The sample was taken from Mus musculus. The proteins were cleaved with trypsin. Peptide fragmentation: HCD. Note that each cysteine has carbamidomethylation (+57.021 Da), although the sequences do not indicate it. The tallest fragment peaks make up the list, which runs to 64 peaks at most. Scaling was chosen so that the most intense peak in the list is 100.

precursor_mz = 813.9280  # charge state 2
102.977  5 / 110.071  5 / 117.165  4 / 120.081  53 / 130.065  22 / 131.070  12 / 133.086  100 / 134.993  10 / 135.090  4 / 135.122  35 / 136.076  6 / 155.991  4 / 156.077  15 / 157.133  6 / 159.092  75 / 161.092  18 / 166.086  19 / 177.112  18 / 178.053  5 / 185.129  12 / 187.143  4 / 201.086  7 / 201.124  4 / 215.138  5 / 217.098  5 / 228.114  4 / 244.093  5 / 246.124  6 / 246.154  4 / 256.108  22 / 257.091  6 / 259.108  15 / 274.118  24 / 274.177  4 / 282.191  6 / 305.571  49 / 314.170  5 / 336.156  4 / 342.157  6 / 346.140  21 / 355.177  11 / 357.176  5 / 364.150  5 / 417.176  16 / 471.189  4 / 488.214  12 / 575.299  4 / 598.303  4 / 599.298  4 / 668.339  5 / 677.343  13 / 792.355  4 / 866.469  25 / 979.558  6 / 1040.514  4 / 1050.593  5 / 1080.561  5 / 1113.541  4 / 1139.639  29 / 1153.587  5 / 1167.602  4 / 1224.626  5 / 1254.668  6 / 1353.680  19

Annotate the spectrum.
- 161.092: y2
- 274.177: y3
- 1139.639: y11
- 1254.668: y12
- 274.118: b2
- 488.214: b4
- 1040.514: b9
- 1224.626: b11
- 1353.680: b12
- 677.343: b12++
- 256.108: b2-H2O
- 355.177: b3-H2O
- 668.339: b12-H2O++
- 246.124: a2
- 314.170: int. LAE
- 159.092: immonium W

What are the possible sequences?
WSVDPLDRALAELAA
Confidence: very high, 99%

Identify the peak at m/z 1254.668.
The signal at m/z 1254.668 corresponds to y12, namely the last 12 residues (DPLDRALAELAA), charge 1+.

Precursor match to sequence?
The calculated m/z comes out at 813.9279, for an error of +0.1 ppm.